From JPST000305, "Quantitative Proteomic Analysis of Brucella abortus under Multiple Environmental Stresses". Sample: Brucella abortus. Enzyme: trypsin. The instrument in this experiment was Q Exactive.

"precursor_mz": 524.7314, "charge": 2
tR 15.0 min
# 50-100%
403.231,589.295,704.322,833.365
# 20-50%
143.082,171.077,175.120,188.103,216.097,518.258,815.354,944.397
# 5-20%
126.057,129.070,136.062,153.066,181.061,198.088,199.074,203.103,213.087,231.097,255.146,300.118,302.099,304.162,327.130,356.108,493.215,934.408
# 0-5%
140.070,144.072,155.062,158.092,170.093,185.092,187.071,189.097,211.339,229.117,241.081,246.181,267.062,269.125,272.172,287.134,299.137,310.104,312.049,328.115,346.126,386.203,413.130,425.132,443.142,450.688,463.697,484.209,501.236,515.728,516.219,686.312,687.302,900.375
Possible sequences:
* NTEDADVER	high
Modified residues: none | Elemental formula: C40H65N13O20 | Intensity explained: 72% | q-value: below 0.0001 | Source protein: Tyrosine--tRNA ligase (tyrS, Q57DI5)
What each peak is:
ion	m/z
y1-NH3	158.092
y1	175.120
int. DA	187.071
a2	188.103
b2-H2O	198.088
b2-NH3	199.074
int. TE-CO	203.103
int. TE-H2O	213.087
b2	216.097
int. VE	229.117
int. TE	231.097
y2-NH3	287.134
int. DAD	302.099
y2	304.162
b3-H2O	327.130
b3-NH3	328.115
int. TED	346.126
y3-NH3	386.203
y3	403.231
b4-NH3	443.142
y4-NH3	501.236
prec-H2O²⁺	515.728
prec-NH3²⁺	516.219
y4	518.258
y5	589.295
y6-H2O	686.312
y6-NH3	687.302
y6	704.322
y7-H2O	815.354
y7	833.365
y8	934.408